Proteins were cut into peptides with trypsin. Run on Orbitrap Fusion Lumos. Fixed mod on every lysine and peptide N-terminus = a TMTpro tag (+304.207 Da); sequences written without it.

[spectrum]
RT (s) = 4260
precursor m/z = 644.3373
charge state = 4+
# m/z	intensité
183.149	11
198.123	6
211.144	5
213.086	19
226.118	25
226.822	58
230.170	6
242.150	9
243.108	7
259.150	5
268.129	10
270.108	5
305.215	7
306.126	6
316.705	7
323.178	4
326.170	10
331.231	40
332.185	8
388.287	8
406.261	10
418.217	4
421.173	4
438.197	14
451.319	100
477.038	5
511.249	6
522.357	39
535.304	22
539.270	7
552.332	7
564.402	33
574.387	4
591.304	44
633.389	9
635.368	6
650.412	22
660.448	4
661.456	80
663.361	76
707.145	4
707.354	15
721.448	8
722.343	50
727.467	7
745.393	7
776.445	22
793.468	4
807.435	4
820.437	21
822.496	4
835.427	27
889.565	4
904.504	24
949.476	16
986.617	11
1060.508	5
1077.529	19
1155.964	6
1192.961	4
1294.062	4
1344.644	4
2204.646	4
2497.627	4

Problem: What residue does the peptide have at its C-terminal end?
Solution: Lysine [K].

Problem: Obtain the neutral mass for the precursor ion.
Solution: 2573.320 Da, obtained as 4 × (m/z − 1.00728).

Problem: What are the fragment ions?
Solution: y1 451.32 | y2 522.36 | y3 650.41 | y4 721.45 | y5 822.50 | b1 406.26 | b2 535.30 | b3 663.36 | b4 776.45 | b5 904.50 | y3-NH3 633.39 | a3 635.37 | intact tag 305.22

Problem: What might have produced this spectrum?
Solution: TEQLQLDTAM[Oxidation]WDTAQAK (99%)
Further peaks fit a co-eluting peptide: NGDMLNQPSTPQPDIPLK (4+, m/z 644.10): y2 564.40 | b3 591.30 | y3 661.46 | b4 722.34 | b5 835.43 | y5 889.57 | b6 949.48 | y6 986.62 | b7 1077.53